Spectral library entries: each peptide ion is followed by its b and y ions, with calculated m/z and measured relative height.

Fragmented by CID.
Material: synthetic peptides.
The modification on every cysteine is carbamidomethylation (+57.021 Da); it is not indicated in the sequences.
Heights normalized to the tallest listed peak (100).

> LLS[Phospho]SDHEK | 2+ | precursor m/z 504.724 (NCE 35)
(147.113; 2) y(1)
(227.175; 31) b(2)
(276.155; 10) y(2)
(308.140; 1) y(5)^2
(367.149; 1) b(6)^2
(391.639; 30) y(6)^2
(394.174; 17) b(3)
(413.214; 23) y(3)
(431.671; 5) b(7)^2
(448.181; 24) y(7)^2
(481.206; 7) b(4)
(528.241; 5) y(4)
(596.233; 11) b(5)
(615.273; 28) y(5)
(733.292; 7) b(6)
(782.272; 100) y(6)
(862.334; 8) b(7)
(895.356; 4) y(7)

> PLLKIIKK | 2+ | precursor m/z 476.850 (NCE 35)
(147.113; 35) y(1)
(211.144; 56) b(2)
(226.665; 7) b(4)^2
(251.192; 15) y(4)^2
(275.208; 21) y(2)
(283.207; 1) b(5)^2
(315.239; 6) y(5)^2
(324.228; 31) b(3)
(339.749; 4) b(6)^2
(371.781; 15) y(6)^2
(388.292; 19) y(3)
(403.797; 53) b(7)^2
(428.323; 25) y(7)^2
(452.323; 62) b(4)
(501.376; 28) y(4)
(565.407; 47) b(5)
(629.471; 62) y(5)
(678.491; 88) b(6)
(742.555; 100) y(6)
(806.586; 91) b(7)
(855.639; 13) y(7)

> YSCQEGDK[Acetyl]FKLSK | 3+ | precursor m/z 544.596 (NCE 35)
(234.145; 2) y(2)
(251.103; 8) b(2)
(347.229; 2) y(3)
(396.753; 6) y(6)^2
(411.133; 2) b(3)
(454.266; 2) y(7)^2
(475.324; 1) y(4)
(482.777; 15) y(8)^2
(505.698; 1) b(8)^2
(611.327; 14) y(10)^2
(622.392; 2) y(5)
(668.234; 2) b(5)
(691.343; 100) y(11)^2
(734.859; 55) y(12)^2
(743.338; 1) b(12)^2
(792.498; 2) y(6)
(840.283; 1) b(7)
(964.546; 1) y(8)
(1093.589; 1) y(9)

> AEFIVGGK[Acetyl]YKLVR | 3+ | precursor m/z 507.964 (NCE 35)
(201.087; 9) b(2)
(348.155; 6) b(3)
(387.271; 2) y(3)
(453.282; 7) y(7)^2
(461.239; 7) b(4)
(481.793; 24) y(8)^2
(531.327; 25) y(9)^2
(560.308; 8) b(5)
(568.311; 2) b(10)^2
(587.869; 13) y(10)^2
(617.329; 2) b(6)
(661.403; 100) y(11)^2
(725.924; 1) y(12)^2

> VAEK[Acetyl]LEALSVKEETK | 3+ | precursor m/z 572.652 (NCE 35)
(171.113; 3) b(2)
(248.160; 7) y(2)
(300.155; 3) b(3)
(317.674; 1) y(5)^2
(410.724; 4) y(7)^2
(467.266; 3) y(8)^2
(470.261; 3) b(4)
(492.274; 1) b(9)^2
(502.785; 6) y(9)^2
(506.246; 1) y(4)
(583.345; 2) b(5)
(623.848; 21) y(11)^2
(634.341; 2) y(5)
(670.377; 2) b(12)^2
(708.901; 19) y(12)^2
(712.388; 2) b(6)
(733.409; 1) y(6)
(734.898; 4) b(13)^2
(773.422; 100) y(13)^2
(783.425; 1) b(7)
(808.941; 46) y(14)^2
(820.441; 3) y(7)
(896.509; 2) b(8)

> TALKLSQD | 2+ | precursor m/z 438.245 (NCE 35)
(134.045; 4) y(1)
(173.092; 42) b(2)
(262.103; 6) y(2)
(264.181; 2) b(5)^2
(286.176; 9) b(3)
(349.135; 6) y(3)
(352.203; 6) y(6)^2
(371.727; 20) b(7)^2
(387.721; 2) y(7)^2
(414.271; 9) b(4)
(462.219; 9) y(4)
(527.355; 6) b(5)
(590.314; 23) y(5)
(614.387; 15) b(6)
(703.398; 100) y(6)
(742.446; 18) b(7)
(774.436; 3) y(7)

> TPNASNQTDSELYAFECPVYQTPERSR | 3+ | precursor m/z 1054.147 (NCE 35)
(373.201; 1) y(6)^2
(384.188; 4) b(4)
(418.252; 2) y(3)
(437.230; 2) y(7)^2
(471.220; 3) b(5)
(518.762; 6) y(8)^2
(568.296; 2) y(9)^2
(585.263; 2) b(6)
(616.823; 8) y(10)^2
(644.347; 2) y(5)
(696.838; 30) y(11)^2
(713.321; 3) b(7)
(745.395; 2) y(6)
(761.359; 10) y(12)^2
(814.369; 2) b(8)
(834.894; 21) y(13)^2
(870.412; 29) y(14)^2
(929.396; 7) b(9)
(951.944; 23) y(15)^2
(1008.486; 23) y(16)^2
(1016.428; 2) b(10)
(1036.517; 12) y(8)
(1073.007; 7) y(17)^2
(1116.523; 54) y(18)^2
(1145.471; 1) b(11)
(1174.037; 31) y(19)^2
(1224.560; 73) y(20)^2
(1258.555; 2) b(12)
(1288.590; 27) y(21)^2
(1345.611; 62) y(22)^2
(1389.127; 100) y(23)^2
(1392.669; 3) y(11)
(1424.646; 52) y(24)^2
(1481.667; 29) y(25)^2
(1492.655; 2) b(14)
(1493.662; 2) b(26)^2
(1768.766; 2) b(16)
(1928.797; 1) b(17)

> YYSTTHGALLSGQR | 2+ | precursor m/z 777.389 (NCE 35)
(327.134; 6) b(2)
(360.199; 7) y(3)
(414.166; 3) b(3)
(447.231; 22) y(4)
(469.762; 12) y(9)^2
(497.735; 4) b(9)^2
(520.286; 7) y(10)^2
(554.277; 2) b(10)^2
(560.315; 23) y(5)
(570.810; 6) y(11)^2
(597.793; 2) b(11)^2
(614.326; 64) y(12)^2
(616.261; 3) b(5)
(673.399; 29) y(6)
(690.333; 3) b(13)^2
(695.857; 17) y(13)^2
(744.436; 23) y(7)
(753.320; 22) b(6)
(801.458; 100) y(8)
(810.342; 7) b(7)
(881.379; 13) b(8)
(938.517; 71) y(9)
(994.463; 15) b(9)
(1039.564; 26) y(10)
(1107.547; 15) b(10)
(1140.612; 10) y(11)
(1194.579; 5) b(11)
(1227.644; 17) y(12)
(1379.659; 4) b(13)

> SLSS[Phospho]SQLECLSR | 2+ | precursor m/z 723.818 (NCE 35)
(262.151; 33) y(2)
(288.155; 10) b(3)
(375.235; 31) y(3)
(389.200; 2) y(6)^2
(453.229; 2) y(7)^2
(455.154; 2) b(4)
(535.266; 100) y(4)
(542.186; 5) b(5)
(580.244; 10) y(9)^2
(623.760; 74) y(10)^2
(664.308; 64) y(5)
(670.244; 10) b(6)
(680.302; 22) y(11)^2
(777.392; 28) y(6)
(783.328; 10) b(7)
(905.451; 12) y(7)
(912.371; 12) b(8)
(992.483; 2) y(8)
(1072.402; 13) b(9)
(1159.481; 7) y(9)
(1185.486; 7) b(10)
(1246.513; 12) y(10)
(1272.518; 12) b(11)

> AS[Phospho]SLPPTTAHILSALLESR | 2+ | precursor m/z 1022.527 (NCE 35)
(391.194; 2) y(3)
(504.278; 3) y(4)
(617.362; 3) y(5)
(688.399; 2) y(6)
(754.925; 1) y(14)^2
(775.431; 5) y(7)
(803.452; 100) y(15)^2
(859.994; 8) y(16)^2
(888.515; 7) y(8)
(903.510; 11) y(17)^2
(1001.599; 4) y(9)
(1138.658; 7) y(10)
(1209.695; 3) y(11)
(1269.624; 1) b(12)
(1310.743; 2) y(12)
(1508.843; 3) y(14)
(1540.777; 1) b(15)
(1605.896; 3) y(15)